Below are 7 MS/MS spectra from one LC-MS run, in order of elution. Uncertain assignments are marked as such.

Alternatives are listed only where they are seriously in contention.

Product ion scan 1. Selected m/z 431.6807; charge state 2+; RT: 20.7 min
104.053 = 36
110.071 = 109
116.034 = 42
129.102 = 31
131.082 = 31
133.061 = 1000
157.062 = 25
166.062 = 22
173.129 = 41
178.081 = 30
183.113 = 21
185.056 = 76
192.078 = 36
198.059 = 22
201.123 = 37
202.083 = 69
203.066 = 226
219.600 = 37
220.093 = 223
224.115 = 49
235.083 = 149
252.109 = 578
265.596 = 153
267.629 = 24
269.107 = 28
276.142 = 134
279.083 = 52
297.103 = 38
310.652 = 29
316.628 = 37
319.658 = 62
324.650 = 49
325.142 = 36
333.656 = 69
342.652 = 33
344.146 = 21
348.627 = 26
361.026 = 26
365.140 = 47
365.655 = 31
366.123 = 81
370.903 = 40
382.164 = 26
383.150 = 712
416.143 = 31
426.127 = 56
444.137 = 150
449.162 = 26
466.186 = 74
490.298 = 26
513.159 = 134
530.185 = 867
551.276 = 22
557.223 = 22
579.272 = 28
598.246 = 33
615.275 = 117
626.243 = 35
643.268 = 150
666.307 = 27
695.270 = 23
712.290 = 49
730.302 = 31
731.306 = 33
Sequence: NHMM(ox)LSN - 98%
Chemical formula: C33H55N11O12S2 | Calculated monoisotopic mass: 861.3473 Da | Error: -0.5 ppm | Cleavages seen: 5 of 6 | Termini: one end was not made by the enzyme
Peaks accounted for: {"104.053": "M immonium", "110.071": "H immonium", "116.034": "y1-NH3", "133.061": "y1", "173.129": "internal LS-CO", "183.113": "internal LS-H2O", "201.123": "internal LS", "202.083": "y2-H2O", "203.066": "y2-NH3", "220.093": "y2", "224.115": "a2", "235.083": "b2-NH3", "252.109": "b2", "265.596": "b4²⁺", "269.107": "internal HM", "279.083": "internal MM(ox)", "365.140": "b3-H2O", "365.655": "b6²⁺", "366.123": "b3-NH3", "383.150": "b3", "416.143": "internal HMM(ox)", "466.186": "b4-CH4SO", "513.159": "b4-NH3", "530.185": "b4", "579.272": "b5-CH4SO", "615.275": "a5", "626.243": "b5-NH3", "643.268": "b5", "666.307": "b6-CH4SO", "712.290": "b6-H2O", "730.302": "b6"}

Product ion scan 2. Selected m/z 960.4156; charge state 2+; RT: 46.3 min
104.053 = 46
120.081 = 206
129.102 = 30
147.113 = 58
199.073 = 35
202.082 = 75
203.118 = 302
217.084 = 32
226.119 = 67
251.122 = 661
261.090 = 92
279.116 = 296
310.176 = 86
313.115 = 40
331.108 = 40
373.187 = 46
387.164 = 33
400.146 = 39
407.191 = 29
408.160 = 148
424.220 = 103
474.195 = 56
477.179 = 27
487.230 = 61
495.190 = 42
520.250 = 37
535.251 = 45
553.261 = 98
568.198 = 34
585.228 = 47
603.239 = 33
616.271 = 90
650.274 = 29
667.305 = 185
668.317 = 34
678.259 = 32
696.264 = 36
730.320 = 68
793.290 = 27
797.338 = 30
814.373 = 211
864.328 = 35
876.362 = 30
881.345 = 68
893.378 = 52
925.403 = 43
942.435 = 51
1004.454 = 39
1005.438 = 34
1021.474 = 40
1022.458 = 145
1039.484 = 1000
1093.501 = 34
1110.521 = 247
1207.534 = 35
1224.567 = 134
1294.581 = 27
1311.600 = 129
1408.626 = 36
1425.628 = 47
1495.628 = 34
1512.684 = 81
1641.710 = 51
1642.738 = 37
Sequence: FMESNSNAPQFNENYK - 99%
Chemical formula: C83H118N22O29S | Calculated monoisotopic mass: 1918.8156 Da | Error: +0.6 ppm | Cleavages seen: 14 of 15 | Termini: one end was not made by the enzyme
Peaks accounted for: {"104.053": "M immonium", "120.081": "F immonium", "129.102": "y1-H2O", "147.113": "y1", "199.073": "internal ES-H2O", "202.082": "internal SN", "217.084": "internal ES", "226.119": "internal PQ", "251.122": "a2", "261.090": "internal ME", "279.116": "b2", "310.176": "y2", "373.187": "internal PQF", "387.164": "internal NSNA", "407.191": "y3-NH3", "408.160": "b3", "424.220": "y3", "477.179": "b4-H2O", "487.230": "internal PQFN", "495.190": "b4", "520.250": "y8²⁺", "535.251": "y4-H2O", "553.261": "y4", "616.271": "internal PQFNE", "650.274": "y5-NH3", "667.305": "y5", "678.259": "b6-H2O", "696.264": "b6", "730.320": "internal PQFNEN", "793.290": "b7-NH3", "814.373": "y6", "881.345": "b8", "925.403": "y7-NH3", "942.435": "y7", "1021.474": "y8-H2O", "1022.458": "y8-NH3", "1039.484": "y8", "1093.501": "y9-NH3", "1110.521": "y9", "1207.534": "y10-NH3", "1224.567": "y10", "1294.581": "y11-NH3", "1311.600": "y11", "1425.628": "y12", "1512.684": "y13", "1641.710": "y14"}

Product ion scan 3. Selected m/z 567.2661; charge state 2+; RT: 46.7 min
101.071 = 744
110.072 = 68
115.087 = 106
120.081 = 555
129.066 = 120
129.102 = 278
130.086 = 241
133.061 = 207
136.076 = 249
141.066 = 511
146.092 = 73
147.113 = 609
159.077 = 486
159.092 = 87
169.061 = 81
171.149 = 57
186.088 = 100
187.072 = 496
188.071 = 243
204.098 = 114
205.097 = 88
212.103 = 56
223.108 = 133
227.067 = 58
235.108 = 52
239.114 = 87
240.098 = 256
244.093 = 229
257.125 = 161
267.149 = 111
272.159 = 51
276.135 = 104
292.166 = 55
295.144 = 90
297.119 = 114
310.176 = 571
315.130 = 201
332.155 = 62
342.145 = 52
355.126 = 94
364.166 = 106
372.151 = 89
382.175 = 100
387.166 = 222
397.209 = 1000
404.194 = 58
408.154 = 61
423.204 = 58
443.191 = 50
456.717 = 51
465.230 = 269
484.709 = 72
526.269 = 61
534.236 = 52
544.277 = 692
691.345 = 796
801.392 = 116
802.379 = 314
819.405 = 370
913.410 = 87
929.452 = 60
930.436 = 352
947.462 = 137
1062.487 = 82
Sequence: AN(deam)QQFFSYK - 98%
Chemical formula: C53H72N12O16 | Calculated monoisotopic mass: 1132.5189 Da | Error: -1.1 ppm | Cleavages seen: 8 of 8
Peaks accounted for: {"101.071": "Q immonium", "120.081": "F immonium", "129.102": "y1-H2O", "130.086": "y1-NH3", "136.076": "Y immonium", "147.113": "y1", "159.077": "a2", "169.061": "b2-H2O", "187.072": "b2", "235.108": "internal FS", "244.093": "internal N(deam)Q", "257.125": "internal QQ", "267.149": "internal FF-CO", "276.135": "internal QF", "292.166": "y2-H2O", "295.144": "internal FF", "297.119": "b3-H2O", "310.176": "y2", "315.130": "b3", "364.166": "internal FFS-H2O", "372.151": "internal N(deam)QQ", "382.175": "internal FFS", "397.209": "y3", "404.194": "internal QQF", "423.204": "internal QFF", "443.191": "b4", "465.230": "y7-H2O²⁺", "526.269": "y4-H2O", "544.277": "y4", "691.345": "y5", "801.392": "y6-H2O", "802.379": "y6-NH3", "819.405": "y6", "929.452": "y7-H2O", "930.436": "y7-NH3", "947.462": "y7", "1062.487": "y8"}

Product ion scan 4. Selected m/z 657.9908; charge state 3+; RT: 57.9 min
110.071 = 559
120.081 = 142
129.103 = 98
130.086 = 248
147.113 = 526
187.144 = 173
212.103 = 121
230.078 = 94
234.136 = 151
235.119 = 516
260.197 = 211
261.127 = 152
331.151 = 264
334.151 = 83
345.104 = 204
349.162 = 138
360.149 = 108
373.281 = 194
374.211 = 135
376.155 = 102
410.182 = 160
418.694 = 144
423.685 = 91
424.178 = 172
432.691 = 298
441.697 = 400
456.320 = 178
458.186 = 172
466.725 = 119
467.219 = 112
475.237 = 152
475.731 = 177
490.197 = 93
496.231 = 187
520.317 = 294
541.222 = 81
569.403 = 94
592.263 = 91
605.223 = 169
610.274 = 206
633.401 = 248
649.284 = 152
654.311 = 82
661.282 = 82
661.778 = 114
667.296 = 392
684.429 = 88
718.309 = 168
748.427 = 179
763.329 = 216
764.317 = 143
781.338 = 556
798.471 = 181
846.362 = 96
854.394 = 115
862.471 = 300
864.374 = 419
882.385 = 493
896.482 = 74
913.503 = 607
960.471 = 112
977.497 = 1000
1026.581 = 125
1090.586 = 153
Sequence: HPNFNGNTLDNDIM(ox)LIK - 99%
Chemical formula: C85H134N24O28S | Calculated monoisotopic mass: 1970.9520 Da | Error: -0.7 ppm | Cleavages seen: 15 of 16 | Termini: one end was not made by the enzyme
Peaks accounted for: {"110.071": "H immonium", "120.081": "F immonium", "129.103": "y1-H2O", "130.086": "y1-NH3", "147.113": "y1", "187.144": "y3²⁺", "212.103": "internal PN", "230.078": "internal DN", "235.119": "b2", "260.197": "y2", "261.127": "internal IM(ox)", "331.151": "b3-H2O", "334.151": "b6²⁺", "345.104": "internal DND", "349.162": "b3", "373.281": "y3", "374.211": "internal IM(ox)L", "376.155": "internal DIM(ox)", "432.691": "b8-H2O²⁺", "441.697": "b8²⁺", "456.320": "y4-CH4SO", "458.186": "internal LDND", "490.197": "internal NDIM(ox)", "496.231": "b4", "520.317": "y4", "569.403": "y5-CH4SO", "592.263": "b5-H2O", "610.274": "b5", "633.401": "y5", "649.284": "b6-H2O", "661.282": "b12-H2O²⁺", "661.778": "b12-NH3²⁺", "667.296": "b6", "684.429": "y6-CH4SO", "748.427": "y6", "763.329": "b7-H2O", "764.317": "b7-NH3", "781.338": "b7", "798.471": "y7-CH4SO", "854.394": "a8", "862.471": "y7", "864.374": "b8-H2O", "882.385": "b8", "913.503": "y8-CH4SO", "960.471": "y8-NH3", "977.497": "y8", "1026.581": "y9-CH4SO", "1090.586": "y9"}

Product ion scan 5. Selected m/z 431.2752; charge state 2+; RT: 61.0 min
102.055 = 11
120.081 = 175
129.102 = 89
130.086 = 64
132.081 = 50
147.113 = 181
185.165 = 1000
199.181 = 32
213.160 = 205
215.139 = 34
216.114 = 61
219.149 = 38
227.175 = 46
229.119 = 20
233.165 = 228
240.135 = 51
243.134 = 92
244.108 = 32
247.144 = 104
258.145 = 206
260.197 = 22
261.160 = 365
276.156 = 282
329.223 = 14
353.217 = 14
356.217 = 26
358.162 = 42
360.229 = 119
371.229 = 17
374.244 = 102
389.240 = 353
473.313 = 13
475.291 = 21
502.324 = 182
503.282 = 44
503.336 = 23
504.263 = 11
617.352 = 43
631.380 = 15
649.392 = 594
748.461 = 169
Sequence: LVFLLEK - 99%
Chemical formula: C43H72N8O10 | Calculated monoisotopic mass: 860.5371 Da | Error: -1.5 ppm | Cleavages seen: 6 of 6 | Termini: one end was not made by the enzyme
Peaks accounted for: {"102.055": "E immonium", "120.081": "F immonium", "129.102": "y1-H2O", "130.086": "y1-NH3", "147.113": "y1", "185.165": "a2", "199.181": "internal LL-CO", "213.160": "b2", "215.139": "internal LE-CO", "219.149": "internal VF-CO", "227.175": "internal LL", "233.165": "internal FL-CO", "243.134": "internal LE", "247.144": "internal VF", "258.145": "y2-H2O", "261.160": "internal FL", "276.156": "y2", "356.217": "internal LLE", "360.229": "b3", "371.229": "y3-H2O", "374.244": "internal FLL", "389.240": "y3", "473.313": "b4", "502.324": "y4", "631.380": "y5-H2O", "649.392": "y5", "748.461": "y6"}

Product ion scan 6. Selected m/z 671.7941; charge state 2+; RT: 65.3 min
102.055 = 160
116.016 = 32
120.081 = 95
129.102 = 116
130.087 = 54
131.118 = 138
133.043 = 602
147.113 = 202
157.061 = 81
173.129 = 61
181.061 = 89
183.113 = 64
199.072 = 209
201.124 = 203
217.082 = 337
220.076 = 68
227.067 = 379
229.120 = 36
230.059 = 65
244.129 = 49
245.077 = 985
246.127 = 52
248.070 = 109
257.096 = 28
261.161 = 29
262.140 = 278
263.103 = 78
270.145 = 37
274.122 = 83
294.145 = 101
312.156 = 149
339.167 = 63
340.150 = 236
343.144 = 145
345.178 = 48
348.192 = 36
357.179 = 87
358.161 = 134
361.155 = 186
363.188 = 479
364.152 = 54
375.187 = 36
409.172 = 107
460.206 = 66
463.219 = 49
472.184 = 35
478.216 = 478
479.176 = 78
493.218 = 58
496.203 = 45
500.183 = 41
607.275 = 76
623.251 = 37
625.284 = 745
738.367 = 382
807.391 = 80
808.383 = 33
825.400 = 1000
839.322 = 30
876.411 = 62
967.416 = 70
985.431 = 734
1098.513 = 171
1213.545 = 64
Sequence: EDLC(cam)SLFDTDK - 99%
Chemical formula: C56H87N13O23S | Calculated monoisotopic mass: 1341.5758 Da | Error: -1.6 ppm | Cleavages seen: 10 of 10 | Termini: one end was not made by the enzyme
Peaks accounted for: {"102.055": "a1", "120.081": "F immonium", "129.102": "y1-H2O", "130.087": "y1-NH3", "133.043": "C(cam) immonium", "147.113": "y1", "173.129": "internal SL-CO", "183.113": "internal SL-H2O", "201.124": "internal SL", "217.082": "a2", "220.076": "internal C(cam)S-CO", "227.067": "b2-H2O", "229.120": "internal DL", "230.059": "internal C(cam)S-H2O", "244.129": "y2-H2O", "245.077": "b2", "246.127": "internal LC(cam)-CO", "248.070": "internal C(cam)S", "261.161": "internal LF", "262.140": "y2", "263.103": "internal FD", "274.122": "internal LC(cam)", "340.150": "b3-H2O", "343.144": "internal LC(cam)S-H2O", "345.178": "y3-H2O", "348.192": "internal SLF", "358.161": "b3", "361.155": "internal LC(cam)S", "363.188": "y3", "364.152": "internal FDT", "460.206": "y4-H2O", "463.219": "internal SLFD", "478.216": "y4", "479.176": "internal FDTD", "493.218": "y8²⁺", "500.183": "b4-H2O", "607.275": "y10²⁺", "625.284": "y5", "738.367": "y6", "807.391": "y7-H2O", "825.400": "y7", "967.416": "y8-H2O", "985.431": "y8", "1098.513": "y9", "1213.545": "y10"}

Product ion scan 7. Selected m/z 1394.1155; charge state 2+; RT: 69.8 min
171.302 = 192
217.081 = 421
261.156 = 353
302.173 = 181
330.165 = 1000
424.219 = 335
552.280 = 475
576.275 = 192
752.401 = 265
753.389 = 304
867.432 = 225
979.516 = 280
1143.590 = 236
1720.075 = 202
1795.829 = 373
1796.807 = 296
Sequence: TDLFC(cam)QNINYM(ox)NNYLN(deam)SIQYNK - 65%; or TDLFC(cam)QNINYM(ox)N(deam)NYLNSIQYNK - 5%; or TDLFC(cam)QNIN(deam)YM(ox)NNYLNSIQYNK - 5%; or TDLFC(cam)QNINYM(ox)NN(deam)YLNSIQYNK - 5%; or none of these - 20%
Peaks accounted for (best match): {"217.081": "b2", "261.156": "y2", "302.173": "a3", "330.165": "b3", "424.219": "y3", "552.280": "y4", "752.401": "y6", "867.432": "y7", "1143.590": "y9", "1795.829": "y14"}

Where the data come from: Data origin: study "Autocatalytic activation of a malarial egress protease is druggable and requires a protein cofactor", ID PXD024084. Species: Plasmodium falciparum 3D7. The study examines how the malaria parasite egress protease SERA6 is activated at egress. Internally HA-tagged SERA6 (SERA6-mTAP) was immunoprecipitated from schizonts sampled over the course of egress. Coomassie-stained gel bands were analysed by peptide mapping to define the processed SERA6 species and co-purifying proteins. Schizont lysates were immunoprecipitated with anti-HA magnetic beads, separated by SDS-PAGE, and Coomassie bands were excised and digested in-gel with trypsin. Nano-LC on a C18 EasySpray column, DDA on an Orbitrap Fusion Lumos. Sample details: material: schizonts (in human erythrocytes); extract: anti-HA immunoprecipitate, SDS-PAGE gel band; fraction: gel band I. Proteins were subjected to digestion with trypsin. Spectra from Orbitrap Fusion Lumos, fragmentation method HCD.